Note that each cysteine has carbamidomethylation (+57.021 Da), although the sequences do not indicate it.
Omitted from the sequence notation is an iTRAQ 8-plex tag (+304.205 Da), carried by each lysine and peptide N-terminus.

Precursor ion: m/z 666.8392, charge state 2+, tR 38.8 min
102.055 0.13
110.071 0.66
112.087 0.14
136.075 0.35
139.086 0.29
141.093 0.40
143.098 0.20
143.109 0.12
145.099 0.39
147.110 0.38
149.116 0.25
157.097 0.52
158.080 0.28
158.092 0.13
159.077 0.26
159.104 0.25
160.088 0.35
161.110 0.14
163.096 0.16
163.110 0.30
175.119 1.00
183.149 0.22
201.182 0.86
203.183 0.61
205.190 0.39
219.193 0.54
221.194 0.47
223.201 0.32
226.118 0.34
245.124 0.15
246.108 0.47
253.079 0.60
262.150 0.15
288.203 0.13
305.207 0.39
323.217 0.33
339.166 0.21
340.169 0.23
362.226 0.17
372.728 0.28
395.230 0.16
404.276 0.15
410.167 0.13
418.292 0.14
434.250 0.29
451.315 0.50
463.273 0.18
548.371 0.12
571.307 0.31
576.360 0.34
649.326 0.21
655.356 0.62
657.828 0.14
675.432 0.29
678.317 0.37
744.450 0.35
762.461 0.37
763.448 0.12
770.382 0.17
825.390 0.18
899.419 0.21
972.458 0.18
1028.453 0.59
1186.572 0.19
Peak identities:
imm E	102.055
imm R-NH3	112.087
y1-NH3	158.092
y1	175.119
y2-NH3	245.124
y2	262.150
b1	434.250
y5	655.356
parent-H2O++	657.828
b3	678.317
y6	770.382
b4	825.390
y7	899.419
b5	972.458
Best hit: EEDFFVSR
Certainty: 99%
PTMs: only the fixed ones
Molecular formula: C53[13C]7H89N14[15N]O19
Calculated monoisotopic mass: 1331.6664 Da
Error: -1.9 ppm
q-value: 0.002
Precursor neutral mass: 1331.664 Da

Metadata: The analysed material came from Penaeus vannamei. The sample: material: hepatopancreas; treatment: white spot syndrome virus infection; time: 12 h post infection. Enzyme: trypsin. The measurements were made on Q Exactive HF.